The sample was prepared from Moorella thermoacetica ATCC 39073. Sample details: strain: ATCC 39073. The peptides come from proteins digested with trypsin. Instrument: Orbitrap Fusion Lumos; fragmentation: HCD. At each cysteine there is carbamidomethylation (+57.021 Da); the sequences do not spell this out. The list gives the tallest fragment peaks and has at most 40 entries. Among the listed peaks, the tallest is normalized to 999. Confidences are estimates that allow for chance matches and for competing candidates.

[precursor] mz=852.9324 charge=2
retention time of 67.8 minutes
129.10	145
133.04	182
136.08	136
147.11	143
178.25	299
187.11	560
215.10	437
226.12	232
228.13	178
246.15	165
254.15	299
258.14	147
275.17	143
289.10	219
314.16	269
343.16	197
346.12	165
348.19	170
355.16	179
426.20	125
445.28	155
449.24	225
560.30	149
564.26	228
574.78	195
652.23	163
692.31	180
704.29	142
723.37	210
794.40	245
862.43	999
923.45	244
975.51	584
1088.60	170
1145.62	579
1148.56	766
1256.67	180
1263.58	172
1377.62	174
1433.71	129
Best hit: ASLCQGLIGLQDTSNK 0.99
Modified residues: only the fixed ones | Molecular formula: C70H121N21O26S | Precursor error: -0.6 ppm | Bond coverage: 10 of 15 | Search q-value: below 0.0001 | Precursor neutral mass: 1703.850 Da | Residues the ladder does not order: A1-L3, C4-Q5, G9-L10, S14-N15
Annotation:
129.10	145 [y1-H2O]
133.04	182 [C(cam) immonium]
136.08	136 [unknown]
147.11	143 [y1]
178.25	299 [unknown]
187.11	560 [unknown]
215.10	437 [unknown]
226.12	232 [unknown]
228.13	178 [unknown]
246.15	165 [unknown]
254.15	299 [b3-H2O]
258.14	147 [unknown]
275.17	143 [unknown]
289.10	219 [unknown]
314.16	269 [unknown]
343.16	197 [unknown]
346.12	165 [CQG internal]
348.19	170 [y3]
355.16	179 [unknown]
426.20	125 [unknown]
445.28	155 [unknown]
449.24	225 [y4]
560.30	149 [unknown]
564.26	228 [y5]
574.78	195 [unknown]
652.23	163 [unknown]
692.31	180 [y6]
704.29	142 [unknown]
723.37	210 [unknown]
794.40	245 [unknown]
862.43	999 [y8]
923.45	244 [unknown]
975.51	584 [y9]
1088.60	170 [y10]
1145.62	579 [y11]
1148.56	766 [unknown]
1256.67	180 [unknown]
1263.58	172 [unknown]
1377.62	174 [unknown]
1433.71	129 [y13]
Likely co-fragmented peptide: DVINDPQEAYDAVQK, 2+, precursor 852.91. Ions: 215.10 b2 | 275.17 y2 | 445.28 y4 | 560.30 y5 | 723.37 y6 | 794.40 y7 | 923.45 y8 | 1148.56 y10